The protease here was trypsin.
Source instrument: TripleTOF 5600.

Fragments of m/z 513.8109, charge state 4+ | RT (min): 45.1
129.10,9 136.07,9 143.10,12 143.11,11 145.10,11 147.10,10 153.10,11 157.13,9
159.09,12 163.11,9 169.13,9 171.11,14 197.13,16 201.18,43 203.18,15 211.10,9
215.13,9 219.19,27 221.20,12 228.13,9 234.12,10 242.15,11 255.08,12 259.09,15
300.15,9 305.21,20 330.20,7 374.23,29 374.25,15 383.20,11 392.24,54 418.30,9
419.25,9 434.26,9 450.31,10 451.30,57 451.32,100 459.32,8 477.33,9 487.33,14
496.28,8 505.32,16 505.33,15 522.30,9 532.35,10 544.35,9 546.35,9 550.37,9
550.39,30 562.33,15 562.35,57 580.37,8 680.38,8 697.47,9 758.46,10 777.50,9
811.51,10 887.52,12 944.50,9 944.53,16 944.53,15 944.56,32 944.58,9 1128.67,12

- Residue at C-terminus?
  That is lysine (K).

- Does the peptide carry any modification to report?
  Yes, the peptide is modified: an iTRAQ 8-plex tag on the N-terminus and an iTRAQ 8-plex tag on K14.

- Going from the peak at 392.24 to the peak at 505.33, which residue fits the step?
  Delta = 113.09; match: leucine or isoleucine (L/I) (residue mass 113.08).

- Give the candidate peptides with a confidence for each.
  - (itraq8)-SIGPVEGLALNFVK(itraq8) (confidence 0.99)

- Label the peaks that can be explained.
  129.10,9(?) 136.07,9(?) 143.10,12(?) 143.11,11(?) 145.10,11(?) 147.10,10(?) 153.10,11(?) 157.13,9(?)
159.09,12(?) 163.11,9(?) 169.13,9(?) 171.11,14(?) 197.13,16(?) 201.18,43(?) 203.18,15(?) 211.10,9(?)
215.13,9(?) 219.19,27(?) 221.20,12(?) 228.13,9(?) 234.12,10(?) 242.15,11(internal GLA) 255.08,12(?) 259.09,15(?)
300.15,9(?) 305.21,20(?) 330.20,7(?) 374.23,29(?) 374.25,15(?) 383.20,11(?) 392.24,54(b1) 418.30,9(?)
419.25,9(?) 434.26,9(?) 450.31,10(?) 451.30,57(?) 451.32,100(y1) 459.32,8(?) 477.33,9(a2) 487.33,14(b2-H2O)
496.28,8(internal PVEGL) 505.32,16(?) 505.33,15(b2) 522.30,9(?) 532.35,10(?) 544.35,9(?) 546.35,9(?) 550.37,9(?)
550.39,30(y2) 562.33,15(?) 562.35,57(b3) 580.37,8(?) 680.38,8(?) 697.47,9(?) 758.46,10(b5) 777.50,9(?)
811.51,10(y4) 887.52,12(b6) 944.50,9(?) 944.53,16(?) 944.53,15(b7) 944.56,32(?) 944.58,9(?) 1128.67,12(b9)

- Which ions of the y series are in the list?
  y1, y2 and y4.

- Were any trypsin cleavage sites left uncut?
  No site was missed.

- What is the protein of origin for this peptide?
  Ubiquitin thioesterase OTU (Ahy_A07g031298, A0A445C3I8), residues 176 to 189 (not unique: other genes encoding it, 1).

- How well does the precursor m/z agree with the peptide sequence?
  The mass error is -4.6 ppm, as the calculated m/z is 513.8133.